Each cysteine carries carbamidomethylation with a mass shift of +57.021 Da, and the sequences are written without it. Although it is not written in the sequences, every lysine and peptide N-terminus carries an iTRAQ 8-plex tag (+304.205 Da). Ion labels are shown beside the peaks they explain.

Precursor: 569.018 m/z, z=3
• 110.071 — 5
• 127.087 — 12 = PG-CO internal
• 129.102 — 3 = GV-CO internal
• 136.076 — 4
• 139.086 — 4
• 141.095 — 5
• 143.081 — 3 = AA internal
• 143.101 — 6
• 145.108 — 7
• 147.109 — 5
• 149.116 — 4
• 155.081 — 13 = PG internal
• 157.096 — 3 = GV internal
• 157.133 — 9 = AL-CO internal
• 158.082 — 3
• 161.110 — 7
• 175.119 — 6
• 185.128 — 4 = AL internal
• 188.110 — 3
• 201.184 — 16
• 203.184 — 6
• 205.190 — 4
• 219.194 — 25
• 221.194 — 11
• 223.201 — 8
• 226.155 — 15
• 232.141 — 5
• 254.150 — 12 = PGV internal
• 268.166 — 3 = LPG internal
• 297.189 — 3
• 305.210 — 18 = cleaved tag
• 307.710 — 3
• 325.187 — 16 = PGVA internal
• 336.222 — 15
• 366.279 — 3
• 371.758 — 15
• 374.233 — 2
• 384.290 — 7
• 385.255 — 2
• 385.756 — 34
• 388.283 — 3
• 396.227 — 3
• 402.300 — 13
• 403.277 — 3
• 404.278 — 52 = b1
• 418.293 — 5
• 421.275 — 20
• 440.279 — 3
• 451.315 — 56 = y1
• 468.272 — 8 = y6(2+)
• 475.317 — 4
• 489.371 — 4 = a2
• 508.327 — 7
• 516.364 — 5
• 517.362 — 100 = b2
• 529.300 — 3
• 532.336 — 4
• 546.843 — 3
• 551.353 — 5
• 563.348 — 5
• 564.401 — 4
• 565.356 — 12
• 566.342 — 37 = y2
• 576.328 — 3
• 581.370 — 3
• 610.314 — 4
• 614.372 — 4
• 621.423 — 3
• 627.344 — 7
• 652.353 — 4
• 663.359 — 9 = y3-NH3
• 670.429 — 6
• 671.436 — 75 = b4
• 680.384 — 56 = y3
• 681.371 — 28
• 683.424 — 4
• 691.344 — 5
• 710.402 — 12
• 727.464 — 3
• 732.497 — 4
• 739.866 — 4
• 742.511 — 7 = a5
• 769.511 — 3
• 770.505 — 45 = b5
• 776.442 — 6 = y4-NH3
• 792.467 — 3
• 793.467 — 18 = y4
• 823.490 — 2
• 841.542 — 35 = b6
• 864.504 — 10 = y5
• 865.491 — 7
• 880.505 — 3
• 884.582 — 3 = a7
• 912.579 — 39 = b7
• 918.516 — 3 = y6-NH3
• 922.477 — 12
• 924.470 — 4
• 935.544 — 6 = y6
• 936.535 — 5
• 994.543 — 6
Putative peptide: VLPGVAALNDK [near certain]
PTMs: only the fixed ones
Formula: C63[13C]14H133N19[15N]2O21
Species: Phaeodactylum tricornutum
Precursor neutral mass: 1704.032 Da
Order not shown by the fragments: P3-G4

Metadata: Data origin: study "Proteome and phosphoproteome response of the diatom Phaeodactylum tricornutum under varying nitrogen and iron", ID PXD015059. Taxonomy: Phaeodactylum tricornutum. Sample conditions: material: cells. enzyme=trypsin. MS/MS acquired on LTQ Orbitrap Velos.